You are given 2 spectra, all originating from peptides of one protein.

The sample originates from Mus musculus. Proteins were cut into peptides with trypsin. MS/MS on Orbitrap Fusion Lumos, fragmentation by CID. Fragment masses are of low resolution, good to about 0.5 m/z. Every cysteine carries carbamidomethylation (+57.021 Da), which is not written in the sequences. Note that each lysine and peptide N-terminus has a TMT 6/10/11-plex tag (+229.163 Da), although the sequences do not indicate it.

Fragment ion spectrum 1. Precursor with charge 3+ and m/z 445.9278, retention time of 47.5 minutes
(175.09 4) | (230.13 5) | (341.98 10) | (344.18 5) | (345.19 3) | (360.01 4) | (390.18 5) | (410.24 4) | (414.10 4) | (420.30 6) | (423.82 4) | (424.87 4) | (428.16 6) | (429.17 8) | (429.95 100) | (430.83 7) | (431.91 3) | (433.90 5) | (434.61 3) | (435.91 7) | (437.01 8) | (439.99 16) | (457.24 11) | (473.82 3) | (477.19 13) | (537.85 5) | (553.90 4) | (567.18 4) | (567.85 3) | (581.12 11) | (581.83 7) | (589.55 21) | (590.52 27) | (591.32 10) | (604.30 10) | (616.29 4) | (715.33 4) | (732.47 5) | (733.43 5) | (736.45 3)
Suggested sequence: NIFVRSAGSR
Assignment confidence: high
Marked peaks: y1 at 175.09; b1 at 344.18; y4 at 390.18; b5^2 at 429.95; b2 at 457.24; b6^2 at 473.82; y5 at 477.19; b8^2 at 537.85; b9^2 at 581.12; b3 at 604.30; y6-NH3 at 616.29; y7 at 732.47

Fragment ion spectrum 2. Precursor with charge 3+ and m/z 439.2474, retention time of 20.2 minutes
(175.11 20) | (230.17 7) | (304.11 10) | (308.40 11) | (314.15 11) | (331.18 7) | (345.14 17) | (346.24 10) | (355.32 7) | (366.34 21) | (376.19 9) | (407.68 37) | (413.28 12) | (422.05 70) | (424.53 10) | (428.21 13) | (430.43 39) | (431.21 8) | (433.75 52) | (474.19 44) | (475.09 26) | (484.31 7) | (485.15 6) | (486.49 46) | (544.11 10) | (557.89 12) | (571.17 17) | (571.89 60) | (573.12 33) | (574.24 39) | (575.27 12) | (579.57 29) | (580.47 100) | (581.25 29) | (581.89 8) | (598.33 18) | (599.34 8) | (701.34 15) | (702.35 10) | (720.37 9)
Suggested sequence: DEVQNAVRR
Assignment confidence: high
Marked peaks: y1 at 175.11; y5^2 at 308.40; y2-NH3 at 314.15; y2 at 331.18; b1 at 345.14; y7^2 at 422.05; y3 at 430.43; b2 at 474.19; y8^2 at 486.49; b8^2 at 571.17; y5-NH3 at 598.33; y5-NH3 M+1 at 599.34; b4 at 701.34

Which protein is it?
Collagen alpha-3(VI) chain (Col6a3, E9PWQ3).